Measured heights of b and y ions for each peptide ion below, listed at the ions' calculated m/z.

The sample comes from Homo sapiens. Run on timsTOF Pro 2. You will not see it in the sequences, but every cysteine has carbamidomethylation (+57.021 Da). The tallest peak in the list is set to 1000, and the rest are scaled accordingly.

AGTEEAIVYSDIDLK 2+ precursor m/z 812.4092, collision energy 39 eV
• 260.197  523 "y(2)"
• 359.156  146 "b(4)"
• 375.224  324 "y(3)"
• 488.199  420 "b(5)"
• 488.308  459 "y(4)"
• 559.236  1000 "b(6)"
• 603.335  331 "y(5)"
• 672.320  815 "b(7)"
• 690.367  313 "y(6)"
• 771.388  687 "b(8)"
• 853.430  534 "y(7)"
• 934.452  431 "b(9)"
• 952.499  908 "y(8)"
• 1021.484  370 "b(10)"
• 1065.583  619 "y(9)"
• 1136.511  374 "b(11)"
• 1136.620  384 "y(10)"
• 1265.662  182 "y(11)"
• 1394.705  256 "y(12)"

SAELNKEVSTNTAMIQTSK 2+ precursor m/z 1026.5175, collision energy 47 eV
• 335.193  587 "y(3)"
• 463.251  707 "y(4)"
• 707.376  683 "y(6)"
• 772.384  778 "b(7)"
• 871.452  1000 "b(8)"
• 1059.532  603 "b(10)"
• 1181.583  643 "y(11)"
• 1345.659  476 "b(13)"

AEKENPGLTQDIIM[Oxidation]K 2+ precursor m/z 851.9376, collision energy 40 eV
• 294.148  782 "y(2)"
• 458.225  1000 "b(4)"
• 572.267  711 "b(5)"
• 726.342  660 "b(7)"
• 763.402  692 "y(6)"
• 864.450  519 "y(7)"
• 1034.555  231 "y(9)"
• 1131.608  276 "y(10)"
• 1183.559  429 "b(11)"
• 1245.651  590 "y(11)"
• 1296.643  385 "b(12)"
• 1409.727  295 "b(13)"

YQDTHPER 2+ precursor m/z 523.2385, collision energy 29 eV
• 292.129  586 "b(2)"
• 401.214  50 "y(3)"
• 407.156  1000 "b(3)"
• 508.204  531 "b(4)"
• 538.273  544 "y(4)"
• 639.321  603 "y(5)"
• 645.263  326 "b(5)"
• 754.348  598 "y(6)"
• 882.406  234 "y(7)"

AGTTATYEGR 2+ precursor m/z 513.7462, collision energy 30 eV
• 402.198  379 "b(5)"
• 524.246  189 "y(4)"
• 625.294  737 "y(5)"
• 696.331  1000 "y(6)"
• 797.379  453 "y(7)"
• 852.373  432 "b(9)"

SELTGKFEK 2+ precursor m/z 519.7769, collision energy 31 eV
• 330.166  352 "b(3)"
• 423.224  495 "y(3)"
• 488.235  379 "b(5)"
• 608.340  698 "y(5)"
• 616.330  452 "b(6)"
• 709.388  428 "y(6)"
• 763.398  155 "b(7)"
• 822.472  1000 "y(7)"
• 892.441  198 "b(8)"
• 951.515  98 "y(8)"

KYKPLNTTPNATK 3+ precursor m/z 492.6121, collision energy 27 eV
• 292.166  581 "b(2)"
• 530.293  607 "y(5)"
• 579.319  253 "b(10)^2"
• 592.835  1000 "y(11)^2"
• 630.397  327 "b(5)"
• 631.341  441 "y(6)"
• 674.367  441 "y(12)^2"
• 732.389  375 "y(7)"
• 846.432  175 "y(8)"
• 946.536  231 "b(8)"
• 959.516  445 "y(9)"
• 1056.568  659 "y(10)"

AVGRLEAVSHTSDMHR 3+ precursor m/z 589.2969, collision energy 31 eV
• 442.196  365 "y(7)^2"
• 443.218  452 "y(3)"
• 485.712  507 "y(8)^2"
• 510.783  527 "b(10)^2"
• 558.245  355 "y(4)"
• 570.764  452 "y(10)^2"
• 626.362  414 "b(6)"
• 645.277  321 "y(5)"
• 697.399  421 "b(7)"
• 746.325  1000 "y(6)"
• 796.386  493 "b(15)^2"
• 796.468  338 "b(8)"
• 883.384  486 "y(7)"
• 883.500  231 "b(9)"
• 970.416  286 "y(8)"

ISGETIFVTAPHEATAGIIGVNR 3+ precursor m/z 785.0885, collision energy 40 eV
• 201.123  281 "b(2)"
• 289.162  255 "y(2)"
• 387.187  193 "b(4)"
• 445.252  517 "y(4)"
• 488.235  344 "b(5)"
• 558.336  517 "y(5)"
• 601.319  715 "b(6)"
• 619.336  262 "y(12)^2"
• 627.330  342 "b(12)^2"
• 667.862  1000 "y(13)^2"
• 671.420  276 "y(6)"
• 691.851  184 "b(13)^2"
• 703.381  290 "y(14)^2"
• 728.441  276 "y(7)"
• 748.388  252 "b(7)"
• 753.905  542 "y(15)^2"
• 799.478  118 "y(8)"
• 803.439  377 "y(16)^2"
• 847.456  191 "b(8)"
• 876.973  861 "y(17)^2"
• 900.526  241 "y(9)"
• 933.515  644 "y(18)^2"
• 971.563  205 "y(10)"
• 984.039  170 "y(19)^2"
• 1048.560  101 "y(20)^2"
• 1077.071  285 "y(21)^2"
• 1100.606  236 "y(11)"
• 1120.587  380 "y(22)^2"
• 1237.665  248 "y(12)"
• 1334.718  271 "y(13)"
• 1405.755  238 "y(14)"
• 1506.802  307 "y(15)"
• 1605.871  255 "y(16)"

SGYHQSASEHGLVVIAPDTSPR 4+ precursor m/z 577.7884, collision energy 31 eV
• 336.669  668 "y(6)^2"
• 359.204  401 "y(3)"
• 460.251  641 "y(4)"
• 542.726  421 "b(10)^2"
• 571.237  562 "b(11)^2"
• 575.278  356 "y(5)"
• 627.779  726 "b(12)^2"
• 672.331  1000 "y(6)"
• 677.313  486 "b(13)^2"
• 726.847  774 "b(14)^2"
• 743.368  75 "y(7)"
• 783.389  353 "b(15)^2"
• 818.908  390 "b(16)^2"

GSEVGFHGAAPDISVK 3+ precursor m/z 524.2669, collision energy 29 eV
• 274.103  92 "b(3)"
• 373.172  212 "b(4)"
• 446.297  301 "y(4)"
• 497.769  245 "y(10)^2"
• 561.324  93 "y(5)"
• 599.814  644 "y(12)^2"
• 649.349  1000 "y(13)^2"
• 658.377  111 "y(6)"
• 713.870  344 "y(14)^2"
• 729.414  401 "y(7)"
• 842.379  123 "b(9)"
• 857.473  245 "y(9)"
• 994.532  218 "y(10)"
• 1198.621  130 "y(12)"

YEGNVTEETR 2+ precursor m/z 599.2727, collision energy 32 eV
• 293.113  1000 "b(2)"
• 405.209  740 "y(3)"
• 534.252  350 "y(4)"
• 563.246  675 "b(5)"
• 635.299  626 "y(5)"
• 734.368  918 "y(6)"
• 905.432  772 "y(8)"
• 1034.475  642 "y(9)"

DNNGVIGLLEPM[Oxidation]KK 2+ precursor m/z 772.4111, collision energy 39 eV
• 401.142  1000 "b(4)"
• 500.210  544 "b(5)"
• 519.296  639 "y(4)"
• 613.294  461 "b(6)"
• 670.315  696 "b(7)"
• 761.423  314 "y(6)"
• 931.528  492 "y(8)"
• 1044.612  911 "y(9)"
• 1143.681  298 "y(10)"
• 1397.709  387 "b(13)"